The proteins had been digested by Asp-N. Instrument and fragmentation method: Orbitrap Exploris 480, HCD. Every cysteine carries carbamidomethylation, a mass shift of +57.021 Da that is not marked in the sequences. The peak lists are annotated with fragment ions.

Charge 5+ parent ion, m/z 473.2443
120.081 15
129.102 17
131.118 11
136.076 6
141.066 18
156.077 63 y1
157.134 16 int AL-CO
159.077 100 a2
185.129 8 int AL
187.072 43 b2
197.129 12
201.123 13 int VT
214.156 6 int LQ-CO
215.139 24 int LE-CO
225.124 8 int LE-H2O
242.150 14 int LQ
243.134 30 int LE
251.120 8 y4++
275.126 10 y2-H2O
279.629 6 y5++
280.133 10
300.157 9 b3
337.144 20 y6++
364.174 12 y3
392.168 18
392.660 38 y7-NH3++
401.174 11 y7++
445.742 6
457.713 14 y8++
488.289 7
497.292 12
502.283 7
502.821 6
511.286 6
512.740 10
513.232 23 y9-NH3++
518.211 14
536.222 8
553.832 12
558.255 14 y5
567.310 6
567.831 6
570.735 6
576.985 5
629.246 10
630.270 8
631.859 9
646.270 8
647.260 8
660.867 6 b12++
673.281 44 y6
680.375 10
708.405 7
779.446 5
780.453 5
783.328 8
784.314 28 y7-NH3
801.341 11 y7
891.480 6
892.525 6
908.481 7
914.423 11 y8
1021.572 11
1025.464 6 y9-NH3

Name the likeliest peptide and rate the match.
DALEVTHKLEALQIQN(deam)GHAHH
Confidence: 0.99

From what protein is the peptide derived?
Uncharacterized abhydrolase domain-containing protein DDB_G0269086-like (LOC113499605, A0A7E5W617), residues 413 to 433.

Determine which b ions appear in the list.
b2, b3 and b12.

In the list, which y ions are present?
y1, y3, y4, y5, y6, y7 and y8.